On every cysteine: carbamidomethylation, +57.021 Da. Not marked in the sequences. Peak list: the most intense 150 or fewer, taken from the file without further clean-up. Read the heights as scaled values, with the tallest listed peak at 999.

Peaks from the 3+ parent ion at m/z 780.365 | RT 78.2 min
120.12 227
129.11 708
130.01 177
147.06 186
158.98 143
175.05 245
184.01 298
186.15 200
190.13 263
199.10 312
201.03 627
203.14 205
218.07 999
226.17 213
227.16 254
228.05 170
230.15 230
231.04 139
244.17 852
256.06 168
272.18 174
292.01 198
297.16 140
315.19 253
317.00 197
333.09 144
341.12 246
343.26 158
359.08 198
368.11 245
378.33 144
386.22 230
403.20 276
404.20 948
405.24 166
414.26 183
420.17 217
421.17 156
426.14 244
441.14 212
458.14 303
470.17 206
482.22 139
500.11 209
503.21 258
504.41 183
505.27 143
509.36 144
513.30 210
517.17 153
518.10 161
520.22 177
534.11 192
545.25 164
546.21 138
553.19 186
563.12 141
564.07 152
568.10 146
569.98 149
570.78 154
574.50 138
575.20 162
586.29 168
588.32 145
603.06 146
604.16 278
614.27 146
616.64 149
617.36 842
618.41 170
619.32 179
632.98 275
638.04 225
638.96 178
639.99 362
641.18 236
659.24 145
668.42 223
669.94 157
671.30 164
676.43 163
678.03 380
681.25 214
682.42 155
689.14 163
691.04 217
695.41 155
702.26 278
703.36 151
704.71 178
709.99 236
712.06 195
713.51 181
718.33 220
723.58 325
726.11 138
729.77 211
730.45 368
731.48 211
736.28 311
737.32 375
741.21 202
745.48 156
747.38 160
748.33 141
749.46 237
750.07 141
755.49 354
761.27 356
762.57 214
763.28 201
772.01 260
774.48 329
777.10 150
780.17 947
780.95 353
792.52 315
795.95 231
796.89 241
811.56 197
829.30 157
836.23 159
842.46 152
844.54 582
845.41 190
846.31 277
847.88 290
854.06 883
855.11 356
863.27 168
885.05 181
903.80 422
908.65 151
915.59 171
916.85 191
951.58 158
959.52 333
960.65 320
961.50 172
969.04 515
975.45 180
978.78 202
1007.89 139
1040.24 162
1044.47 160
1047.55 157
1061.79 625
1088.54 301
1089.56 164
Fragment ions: y1 +K = 147.06, y2 +P = 244.17, y3 +C = 404.20, y4 +V = 503.21, y5 +N = 617.36, y6 +L = 730.45, y7 +N = 844.54, y8 +D = 959.52, y9 +E = 1088.54, y14 2+ = 854.06, y15 2+ +V = 903.80, y16 2+ +M = 969.04, y18 2+ +GQ = 1061.79, b2 +GC = 218.07, b4 +GQ = 403.20, b5 +M = 534.11, b12 2+ = 691.04, y1-H2O = 129.11, y2-H2O = 226.17, y2-NH3 = 227.16, b5-NH3 = 517.17, b7-NH3 = 763.28, a2 = 190.13, y3-H2O or b4-NH3 = 386.22, b10 2+ or y14 3+ = 569.98, p-H2O 3+ = 774.48, Imm-F = 120.12, y3 isotope = 405.24, y5 isotope = 618.41, y6 isotope = 731.48, y7 isotope = 845.41, y9 isotope = 1089.56
Best hit: GCGQMVFTKELEDNLNVCPK (prob. 99%)
Mods: only the fixed ones
Monoisotopic mass: 2338.0756 Da
Explained intensity: 33%
Backbone bonds with an ion: 13 of 19
Source protein: Acetyl-coenzyme A carboxylase carboxyl transferase subunit beta (accD, A0A147J3F0)
Position in protein: 29-48
Measured neutral mass: 2338.073 Da
Stretches of unproven order: G1-C2, G3-Q4, F7-L11

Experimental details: Species in the dataset: Rhizobium sp. Leaf68 and Sphingomonas sp. Leaf257. The peptides result from digestion with trypsin. Instrument: Orbitrap Fusion; fragmentation: HCD. Fragments were measured at unit resolution, so match them within 0.5 m/z.